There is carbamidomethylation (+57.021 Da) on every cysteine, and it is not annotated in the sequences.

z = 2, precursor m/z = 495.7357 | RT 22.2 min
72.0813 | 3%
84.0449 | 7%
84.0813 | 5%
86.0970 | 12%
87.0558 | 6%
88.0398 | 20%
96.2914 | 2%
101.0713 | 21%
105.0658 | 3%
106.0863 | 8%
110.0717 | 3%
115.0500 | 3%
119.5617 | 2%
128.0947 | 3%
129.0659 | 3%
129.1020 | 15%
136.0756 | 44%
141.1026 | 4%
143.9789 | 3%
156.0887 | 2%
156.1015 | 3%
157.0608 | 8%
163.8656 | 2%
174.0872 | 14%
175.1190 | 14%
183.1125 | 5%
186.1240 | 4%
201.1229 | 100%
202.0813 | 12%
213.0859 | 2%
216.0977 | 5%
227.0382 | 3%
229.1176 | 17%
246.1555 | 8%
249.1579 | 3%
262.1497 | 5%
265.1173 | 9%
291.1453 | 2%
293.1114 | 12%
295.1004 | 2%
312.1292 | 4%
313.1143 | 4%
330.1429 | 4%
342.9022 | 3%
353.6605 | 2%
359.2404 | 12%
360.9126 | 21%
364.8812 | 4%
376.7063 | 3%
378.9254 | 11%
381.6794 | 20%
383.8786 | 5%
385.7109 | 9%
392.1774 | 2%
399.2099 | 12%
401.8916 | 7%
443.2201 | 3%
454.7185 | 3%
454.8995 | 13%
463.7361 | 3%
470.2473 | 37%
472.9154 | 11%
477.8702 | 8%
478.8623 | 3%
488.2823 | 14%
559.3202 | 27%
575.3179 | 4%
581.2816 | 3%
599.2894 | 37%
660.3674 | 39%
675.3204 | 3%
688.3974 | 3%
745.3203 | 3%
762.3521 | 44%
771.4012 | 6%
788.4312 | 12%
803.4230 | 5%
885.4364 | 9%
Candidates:
1. DIYEAHRS 99%
Calculated mass: 989.4567 Da
Mass error: +0.2 ppm
Share of listed intensity explained: 48%
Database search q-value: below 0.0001
Source protein: NADPH-dependent aldo-keto reductase (BATR1942_10100, A0ABM5LYE0)
Neutral mass: 989.457 Da
Order not fixed by the main ion series: D1-I2
Ions assigned: a2 = 201.1229; immonium Y = 136.0756; y6 = 762.3521; y4 = 470.2473; y5 = 599.2894; y6^2 = 381.6794; a1 = 88.0398; b2 = 229.1176; y3 = 399.2099; immonium L/I = 86.0970; internal YE = 293.1114; internal YE-CO = 265.1173; immonium E-H2O = 84.0449; y2 = 262.1497; y6-NH3 = 745.3203; b7^2 = 443.2201; immonium H = 110.0717; y5-H2O = 581.2816; y5-H2O^2 = 291.1453; b3 = 392.1774
Another precursor seems to contribute: NSQTAEIAR [z=2] - y1 = 175.1190; b2 = 202.0813; y2 = 246.1555; b3 = 330.1429; y3 = 359.2404; y4 = 488.2823; y5 = 559.3202; y6 = 660.3674; y7 = 788.4312

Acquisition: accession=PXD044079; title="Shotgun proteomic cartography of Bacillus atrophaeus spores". Derived from Bacillus atrophaeus ATCC 9372. Conditions of this sample: strain: ATCC 9372; material: spores; extract: SDS-PAGE single band, trypsin digest. Protease: trypsin. Source instrument: Q Exactive HF.